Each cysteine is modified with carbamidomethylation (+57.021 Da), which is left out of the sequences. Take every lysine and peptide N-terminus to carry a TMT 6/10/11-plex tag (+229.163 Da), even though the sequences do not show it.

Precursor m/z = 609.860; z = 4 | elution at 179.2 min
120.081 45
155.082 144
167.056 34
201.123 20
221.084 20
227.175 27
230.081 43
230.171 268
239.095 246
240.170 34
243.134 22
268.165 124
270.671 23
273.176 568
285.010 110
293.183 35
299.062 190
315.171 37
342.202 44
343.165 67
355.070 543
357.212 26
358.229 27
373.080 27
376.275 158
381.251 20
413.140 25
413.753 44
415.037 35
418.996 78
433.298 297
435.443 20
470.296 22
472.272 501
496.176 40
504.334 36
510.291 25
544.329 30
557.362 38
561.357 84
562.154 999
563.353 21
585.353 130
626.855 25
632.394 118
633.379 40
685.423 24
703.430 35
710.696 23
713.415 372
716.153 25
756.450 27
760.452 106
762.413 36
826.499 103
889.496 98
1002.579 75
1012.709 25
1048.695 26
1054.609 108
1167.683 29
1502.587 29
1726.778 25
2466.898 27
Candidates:
1) GANIQLLDLPGIIEGAAQGK - 99%
Theoretical neutral mass: 2435.4154 Da | Share of listed intensity explained: 42% | Organism: Homo sapiens
Explained peaks: 230.171 = whole tag, 268.165 = int LPG, 342.202 = int LLD, 358.229 = b2, 376.275 = y1, 381.251 = int LPGI, 433.298 = y2, 472.272 = b3, 510.291 = int PGIIE, 544.329 = y3-NH3, 557.362 = a4, 561.357 = y3, 585.353 = b4, 626.855 = y11-NH3 2+, 632.394 = y4, 685.423 = a5, 703.430 = y5, 713.415 = b5, 760.452 = y6, 826.499 = b6, 889.496 = y7, 1002.579 = y8, 1054.609 = b8, 1167.683 = b9

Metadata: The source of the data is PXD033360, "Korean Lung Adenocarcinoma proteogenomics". The sample is from Homo sapiens. Recorded for this sample: material: lung tissue; clinical group: never-smoker lung adenocarcinoma without EGFR or ALK alteration; extract: tryptic peptides, high-pH reversed-phase fraction, global proteome; fraction: 13. Digestion of the proteins employed trypsin. Fragmentation by HCD; spectra measured on Q Exactive.